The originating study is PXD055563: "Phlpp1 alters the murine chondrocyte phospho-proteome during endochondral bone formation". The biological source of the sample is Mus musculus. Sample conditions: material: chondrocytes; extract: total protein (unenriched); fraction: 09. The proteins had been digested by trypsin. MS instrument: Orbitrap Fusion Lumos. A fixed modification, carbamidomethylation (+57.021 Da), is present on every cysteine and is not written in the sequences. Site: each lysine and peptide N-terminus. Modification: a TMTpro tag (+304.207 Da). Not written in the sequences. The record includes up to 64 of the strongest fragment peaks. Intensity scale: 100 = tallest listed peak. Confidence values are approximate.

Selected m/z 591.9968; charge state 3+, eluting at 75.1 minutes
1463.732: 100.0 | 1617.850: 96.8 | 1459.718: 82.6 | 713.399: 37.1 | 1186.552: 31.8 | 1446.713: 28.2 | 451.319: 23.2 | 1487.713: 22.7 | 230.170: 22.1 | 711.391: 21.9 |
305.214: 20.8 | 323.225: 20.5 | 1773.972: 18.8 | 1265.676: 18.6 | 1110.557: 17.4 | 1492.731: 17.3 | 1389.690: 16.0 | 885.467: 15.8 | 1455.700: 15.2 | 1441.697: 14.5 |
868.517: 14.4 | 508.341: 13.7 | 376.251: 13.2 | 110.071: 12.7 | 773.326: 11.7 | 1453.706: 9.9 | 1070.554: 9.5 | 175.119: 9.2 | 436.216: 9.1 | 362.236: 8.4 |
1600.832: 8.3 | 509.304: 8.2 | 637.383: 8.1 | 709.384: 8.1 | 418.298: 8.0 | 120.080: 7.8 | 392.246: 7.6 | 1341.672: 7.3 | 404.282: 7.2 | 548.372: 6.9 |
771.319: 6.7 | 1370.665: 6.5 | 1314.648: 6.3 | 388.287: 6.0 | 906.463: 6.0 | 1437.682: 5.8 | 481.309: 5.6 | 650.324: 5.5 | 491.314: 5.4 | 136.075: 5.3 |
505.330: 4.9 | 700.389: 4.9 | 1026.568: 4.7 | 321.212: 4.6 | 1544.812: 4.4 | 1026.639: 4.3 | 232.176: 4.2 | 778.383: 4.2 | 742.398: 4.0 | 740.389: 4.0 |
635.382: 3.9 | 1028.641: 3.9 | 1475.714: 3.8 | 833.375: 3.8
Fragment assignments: nothing assigned
Sequence: no confident match